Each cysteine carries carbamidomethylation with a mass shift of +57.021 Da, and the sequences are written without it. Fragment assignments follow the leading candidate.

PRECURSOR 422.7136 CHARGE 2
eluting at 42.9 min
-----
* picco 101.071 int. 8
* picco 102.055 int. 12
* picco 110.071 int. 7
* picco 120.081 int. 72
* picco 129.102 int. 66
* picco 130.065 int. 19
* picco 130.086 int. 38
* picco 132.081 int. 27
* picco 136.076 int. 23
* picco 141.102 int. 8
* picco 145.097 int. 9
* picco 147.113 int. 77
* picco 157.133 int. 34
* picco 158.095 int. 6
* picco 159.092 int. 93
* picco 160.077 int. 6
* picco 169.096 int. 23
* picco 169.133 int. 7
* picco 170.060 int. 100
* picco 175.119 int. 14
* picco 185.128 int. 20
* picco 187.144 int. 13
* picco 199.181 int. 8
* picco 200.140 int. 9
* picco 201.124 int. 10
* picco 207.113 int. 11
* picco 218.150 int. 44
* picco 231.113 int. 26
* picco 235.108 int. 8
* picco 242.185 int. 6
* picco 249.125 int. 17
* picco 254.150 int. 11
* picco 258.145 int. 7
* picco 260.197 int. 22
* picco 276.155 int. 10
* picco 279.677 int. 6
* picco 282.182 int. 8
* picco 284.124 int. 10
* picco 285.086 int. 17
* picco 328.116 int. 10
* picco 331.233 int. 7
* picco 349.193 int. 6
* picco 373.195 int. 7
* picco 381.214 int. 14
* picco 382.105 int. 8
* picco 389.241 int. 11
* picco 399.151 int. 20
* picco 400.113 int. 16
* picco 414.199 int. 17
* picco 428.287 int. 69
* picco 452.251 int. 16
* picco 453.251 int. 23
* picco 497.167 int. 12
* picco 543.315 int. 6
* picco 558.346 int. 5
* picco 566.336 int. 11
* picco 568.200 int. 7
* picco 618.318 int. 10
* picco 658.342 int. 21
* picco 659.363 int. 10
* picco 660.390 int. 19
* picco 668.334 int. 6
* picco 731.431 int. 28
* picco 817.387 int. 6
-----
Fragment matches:
147.113 → y1+ +K
260.197 → y2+ +I
331.233 → y3+ +A
428.287 → y4+ +P
543.315 → y5+ +D
658.342 → y6+ +D
129.102 → y1-H2O+
130.086 → y1-NH3+
242.185 → y2-H2O+
414.199 → precursor-NH3++
282.182 → int PAI
284.124 → int DPA
328.116 → int DDP
399.151 → int DDPA
159.092 → W immonium
Leading candidate: WDDPAIK, probability 0.99
PTMs: none
Intensity explained: 37%
Bonds covered: 6 of 6
Source protein: Phosphate-binding protein PstS (pstS, Q1LLB2)
Position in protein: 132-138
Protein's organism: Cupriavidus metallidurans
Measured neutral mass: 843.413 Da
Stretches of unproven order: none

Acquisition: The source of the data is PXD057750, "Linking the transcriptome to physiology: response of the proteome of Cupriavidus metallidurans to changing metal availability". The sample comes from Cupriavidus metallidurans CH34. Sample details: medium: Tris-buffered mineral salt medium with sodium gluconate. Enzymatic digestion was performed using trypsin. Fragment spectra were generated by HCD and measured on Orbitrap Exploris 480.